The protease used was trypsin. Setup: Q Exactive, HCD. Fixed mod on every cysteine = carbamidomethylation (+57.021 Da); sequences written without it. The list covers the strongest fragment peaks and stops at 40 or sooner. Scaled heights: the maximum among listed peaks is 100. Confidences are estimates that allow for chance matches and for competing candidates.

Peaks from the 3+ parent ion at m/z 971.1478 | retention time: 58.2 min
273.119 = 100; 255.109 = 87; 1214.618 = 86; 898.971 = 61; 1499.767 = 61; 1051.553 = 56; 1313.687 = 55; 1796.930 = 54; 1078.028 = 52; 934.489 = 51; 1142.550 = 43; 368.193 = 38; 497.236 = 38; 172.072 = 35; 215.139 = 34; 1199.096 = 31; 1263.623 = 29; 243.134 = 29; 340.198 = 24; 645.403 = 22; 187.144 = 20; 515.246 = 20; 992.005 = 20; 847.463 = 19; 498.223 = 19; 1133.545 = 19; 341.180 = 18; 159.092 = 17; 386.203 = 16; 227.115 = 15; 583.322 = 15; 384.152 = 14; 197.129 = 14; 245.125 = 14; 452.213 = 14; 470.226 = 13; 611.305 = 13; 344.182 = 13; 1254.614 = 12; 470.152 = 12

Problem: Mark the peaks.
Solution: 645.403 -> y6+, 847.463 -> y8+ +SD, 1051.553 -> y10+ +GF, 1214.618 -> y11+ +Y, 1313.687 -> y12+ +V, 1499.767 -> y13+ +W, 1796.930 -> y16+ +PSL, 898.971 -> y16++, 934.489 -> y17++ +A, 992.005 -> y18++ +D, 1078.028 -> y20++ +GD, 1142.550 -> y21++ +Q[+0.9840], 1199.096 -> y22++ +I, 1263.623 -> y23++ +E, 172.072 -> b2+ +GN, 273.119 -> b3+ +T, 386.203 -> b4+ +I, 515.246 -> b5+ +E, 1133.545 -> y21-H2O++, 1254.614 -> y23-H2O++, 255.109 -> b3-H2O+, 368.193 -> b4-H2O+, 497.236 -> b5-H2O+, 498.223 -> b5-NH3+, 611.305 -> b6-NH3+, 245.125 -> a3+, 187.144 -> TI-CO internal, 197.129 -> TI-H2O internal, 215.139 -> TI internal, 243.134 -> IE internal, 344.182 -> TIE internal, 583.322 -> PSLWV internal, 159.092 -> imm(W)

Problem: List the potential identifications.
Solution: GNTIEIQ[+0.9840]GDDAPSLWVYGFSDRVGSVK [99%]

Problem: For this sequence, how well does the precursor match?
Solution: Expected m/z 971.1418; deviation +6.2 ppm.

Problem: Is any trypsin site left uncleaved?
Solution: 1 in total, after R22.